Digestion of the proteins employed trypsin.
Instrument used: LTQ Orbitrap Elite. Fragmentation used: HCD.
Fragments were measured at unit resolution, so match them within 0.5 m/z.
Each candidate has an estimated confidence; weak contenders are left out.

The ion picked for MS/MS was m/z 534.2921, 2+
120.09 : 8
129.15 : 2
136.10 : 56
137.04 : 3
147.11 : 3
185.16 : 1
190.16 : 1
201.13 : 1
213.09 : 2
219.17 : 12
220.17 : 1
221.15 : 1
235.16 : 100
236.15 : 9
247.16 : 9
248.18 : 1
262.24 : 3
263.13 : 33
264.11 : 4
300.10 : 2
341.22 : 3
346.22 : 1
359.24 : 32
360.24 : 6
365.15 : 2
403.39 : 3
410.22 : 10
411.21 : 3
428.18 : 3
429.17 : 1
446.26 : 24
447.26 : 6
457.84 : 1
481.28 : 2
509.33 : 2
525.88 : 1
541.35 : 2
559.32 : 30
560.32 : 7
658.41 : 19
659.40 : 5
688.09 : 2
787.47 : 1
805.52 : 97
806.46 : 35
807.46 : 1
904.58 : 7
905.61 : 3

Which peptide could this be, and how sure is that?
YVFVISPDK (0.99)

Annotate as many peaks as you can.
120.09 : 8 immonium F
129.15 : 2 ?
136.10 : 56 ?
137.04 : 3 ?
147.11 : 3 y1
185.16 : 1 ?
190.16 : 1 ?
201.13 : 1 ?
213.09 : 2 ?
219.17 : 12 ?
220.17 : 1 ?
221.15 : 1 ?
235.16 : 100 a2
236.15 : 9 ?
247.16 : 9 ?
248.18 : 1 ?
262.24 : 3 y2
263.13 : 33 b2
264.11 : 4 ?
300.10 : 2 ?
341.22 : 3 y3-H2O
346.22 : 1 ?
359.24 : 32 y3
360.24 : 6 y3 isotope
365.15 : 2 ?
403.39 : 3 y7²⁺
410.22 : 10 b3
411.21 : 3 b3 isotope
428.18 : 3 y4-H2O
429.17 : 1 ?
446.26 : 24 y4
447.26 : 6 y4 isotope
457.84 : 1 ?
481.28 : 2 ?
509.33 : 2 b4
525.88 : 1 ?
541.35 : 2 ?
559.32 : 30 y5
560.32 : 7 y5 isotope
658.41 : 19 y6
659.40 : 5 y6 isotope
688.09 : 2 ?
787.47 : 1 ?
805.52 : 97 y7
806.46 : 35 ?
807.46 : 1 ?
904.58 : 7 y8
905.61 : 3 y8 isotope

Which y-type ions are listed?
y1, y2, y3, y4, y5, y6, y7 and y8.